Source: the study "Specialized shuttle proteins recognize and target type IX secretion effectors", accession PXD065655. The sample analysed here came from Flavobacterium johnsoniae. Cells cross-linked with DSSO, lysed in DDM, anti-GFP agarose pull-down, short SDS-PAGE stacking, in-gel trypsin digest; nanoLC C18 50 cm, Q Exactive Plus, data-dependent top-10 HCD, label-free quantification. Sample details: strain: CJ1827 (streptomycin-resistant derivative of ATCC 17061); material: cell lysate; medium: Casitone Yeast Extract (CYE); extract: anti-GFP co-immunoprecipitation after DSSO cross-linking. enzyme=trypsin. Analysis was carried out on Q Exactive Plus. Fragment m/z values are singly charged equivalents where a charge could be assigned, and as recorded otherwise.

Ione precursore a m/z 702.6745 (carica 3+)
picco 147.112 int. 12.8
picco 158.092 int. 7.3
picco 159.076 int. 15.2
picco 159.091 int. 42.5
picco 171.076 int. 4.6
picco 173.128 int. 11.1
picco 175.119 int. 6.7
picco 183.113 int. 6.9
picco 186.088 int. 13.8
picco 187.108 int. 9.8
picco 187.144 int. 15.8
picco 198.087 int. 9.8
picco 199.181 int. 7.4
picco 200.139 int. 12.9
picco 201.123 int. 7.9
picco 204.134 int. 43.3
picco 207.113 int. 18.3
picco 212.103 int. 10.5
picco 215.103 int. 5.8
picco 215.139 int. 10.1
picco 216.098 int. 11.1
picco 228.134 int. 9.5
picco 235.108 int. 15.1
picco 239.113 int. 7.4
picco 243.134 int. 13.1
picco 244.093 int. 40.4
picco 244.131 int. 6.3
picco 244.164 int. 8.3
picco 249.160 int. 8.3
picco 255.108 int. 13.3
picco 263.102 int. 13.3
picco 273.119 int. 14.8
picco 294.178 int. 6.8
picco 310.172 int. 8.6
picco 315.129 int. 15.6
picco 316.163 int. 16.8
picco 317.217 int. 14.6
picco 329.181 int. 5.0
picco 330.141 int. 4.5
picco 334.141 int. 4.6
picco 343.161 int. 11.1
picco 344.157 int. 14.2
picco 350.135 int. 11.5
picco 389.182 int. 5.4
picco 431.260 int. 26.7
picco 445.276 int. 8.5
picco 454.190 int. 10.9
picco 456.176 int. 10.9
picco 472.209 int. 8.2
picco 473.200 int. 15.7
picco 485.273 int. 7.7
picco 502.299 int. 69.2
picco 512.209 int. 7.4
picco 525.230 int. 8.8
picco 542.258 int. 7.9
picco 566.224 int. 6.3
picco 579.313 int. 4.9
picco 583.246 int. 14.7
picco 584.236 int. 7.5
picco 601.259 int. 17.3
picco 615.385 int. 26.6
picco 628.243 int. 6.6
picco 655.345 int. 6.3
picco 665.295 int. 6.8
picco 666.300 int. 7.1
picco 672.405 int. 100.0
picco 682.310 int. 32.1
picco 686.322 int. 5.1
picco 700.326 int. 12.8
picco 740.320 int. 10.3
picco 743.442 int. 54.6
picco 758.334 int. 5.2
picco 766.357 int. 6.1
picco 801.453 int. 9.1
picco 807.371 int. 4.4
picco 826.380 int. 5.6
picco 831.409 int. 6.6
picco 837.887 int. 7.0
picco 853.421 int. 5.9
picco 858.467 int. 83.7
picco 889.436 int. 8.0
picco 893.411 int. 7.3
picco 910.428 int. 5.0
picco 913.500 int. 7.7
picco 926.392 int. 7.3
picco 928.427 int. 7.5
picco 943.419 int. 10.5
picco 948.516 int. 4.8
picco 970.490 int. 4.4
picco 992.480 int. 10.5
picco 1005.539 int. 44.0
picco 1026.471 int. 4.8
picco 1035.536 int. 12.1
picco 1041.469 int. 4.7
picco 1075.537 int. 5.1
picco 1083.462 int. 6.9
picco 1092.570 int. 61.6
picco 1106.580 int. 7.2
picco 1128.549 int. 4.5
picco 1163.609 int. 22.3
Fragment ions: -
Candidate peptides: not identified
Precursor neutral mass: 2105.002 Da